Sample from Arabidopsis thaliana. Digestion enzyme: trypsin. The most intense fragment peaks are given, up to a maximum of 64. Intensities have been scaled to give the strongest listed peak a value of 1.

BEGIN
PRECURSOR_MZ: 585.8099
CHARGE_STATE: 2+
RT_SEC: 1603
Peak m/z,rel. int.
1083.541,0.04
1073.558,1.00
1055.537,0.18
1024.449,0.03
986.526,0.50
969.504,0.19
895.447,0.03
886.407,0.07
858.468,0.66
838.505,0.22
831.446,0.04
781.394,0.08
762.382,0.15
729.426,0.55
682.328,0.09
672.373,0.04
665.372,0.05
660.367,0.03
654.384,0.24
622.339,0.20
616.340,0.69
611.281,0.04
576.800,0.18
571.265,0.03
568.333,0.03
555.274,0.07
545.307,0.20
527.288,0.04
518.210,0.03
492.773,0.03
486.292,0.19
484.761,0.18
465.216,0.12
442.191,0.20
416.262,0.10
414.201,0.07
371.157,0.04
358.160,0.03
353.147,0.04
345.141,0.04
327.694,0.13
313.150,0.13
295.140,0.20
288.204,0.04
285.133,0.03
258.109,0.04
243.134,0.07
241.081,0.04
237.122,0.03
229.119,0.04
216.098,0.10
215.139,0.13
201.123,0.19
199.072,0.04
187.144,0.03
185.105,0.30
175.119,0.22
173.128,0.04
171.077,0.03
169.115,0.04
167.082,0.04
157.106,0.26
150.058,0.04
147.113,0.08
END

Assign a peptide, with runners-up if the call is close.
PSQELAEQLR
Match confidence: 99%
Other possibilities: none

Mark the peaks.
167.08 = b_2-H2O | 175.12 = y_1 | 215.14 = internal EL-CO | 216.10 = internal SQ | 243.13 = internal EL | 258.11 = internal QE | 288.20 = y_2 | 295.14 = b_3-H2O | 313.15 = b_3 | 345.14 = internal SQE | 414.20 = a_4 | 416.26 = y_3 | 442.19 = b_4 | 484.76 = y_8-H2O++ | 527.29 = y_4-H2O | 545.31 = y_4 | 555.27 = b_5 | 576.80 = prec-H2O++ | 616.34 = y_5 | 729.43 = y_6 | 858.47 = y_7 | 969.50 = y_8-NH3 | 986.53 = y_8 | 1073.56 = y_9

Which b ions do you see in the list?
b3, b4 and b5.

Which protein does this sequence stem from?
Midasin (MDN1, A0A1P8AUY4), residues 5125 to 5134 (other genes whose proteins hold it: 4).

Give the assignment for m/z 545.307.
The ion y_4 gives the peak at m/z 545.307; it corresponds to the last 4 residues (EQLR), charge 1+.